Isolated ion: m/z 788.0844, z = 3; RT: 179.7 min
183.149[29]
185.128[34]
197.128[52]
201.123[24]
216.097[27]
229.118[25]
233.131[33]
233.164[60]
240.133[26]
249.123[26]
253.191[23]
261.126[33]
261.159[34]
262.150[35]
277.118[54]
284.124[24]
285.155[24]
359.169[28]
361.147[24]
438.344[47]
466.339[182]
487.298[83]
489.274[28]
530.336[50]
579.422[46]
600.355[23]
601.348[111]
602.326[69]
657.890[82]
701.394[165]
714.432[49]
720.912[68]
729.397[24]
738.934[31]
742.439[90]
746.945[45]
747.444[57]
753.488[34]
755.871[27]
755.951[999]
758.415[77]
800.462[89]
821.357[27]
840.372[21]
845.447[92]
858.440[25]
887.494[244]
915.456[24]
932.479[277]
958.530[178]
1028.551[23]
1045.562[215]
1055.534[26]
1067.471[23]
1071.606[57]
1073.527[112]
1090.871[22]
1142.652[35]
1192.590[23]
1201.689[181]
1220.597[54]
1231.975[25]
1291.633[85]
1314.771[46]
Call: KINMLEEGTGFALASVVDQAIR
Certainty: near certain, 99%
Modifications: none
Monoisotopic mass: 2361.2362 Da
Precursor mass error: -2.1 ppm
Intensity explained: 26%
Bonds covered: 13 of 21
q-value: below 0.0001
Protein match: TPR domain protein (CT1998, Q8KB00)
Location: 415-436
Protein's organism: Chlorobaculum tepidum
Order taken from the database: K1-L5, T9-G10, Q19-R22
Peak labels: {"internal GTG": 216.097, "y4": 487.298, "b5": 600.355, "y5": 602.326, "y6": 701.394, "b6": 729.397, "y7": 800.462, "b7": 858.440, "y8": 887.494, "b8": 915.456, "y9": 958.530, "y10": 1071.606, "b10": 1073.527, "y11": 1142.652, "b11": 1220.597, "b12": 1291.633}

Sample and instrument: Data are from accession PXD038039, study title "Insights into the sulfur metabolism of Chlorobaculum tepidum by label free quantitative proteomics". Sample organism: Chlorobaculum tepidum TLS. Recorded for this sample: material: whole cell lysate; time: 40 hours post incubation. The peptides result from digestion with trypsin. For these spectra the fragmentation method was HCD.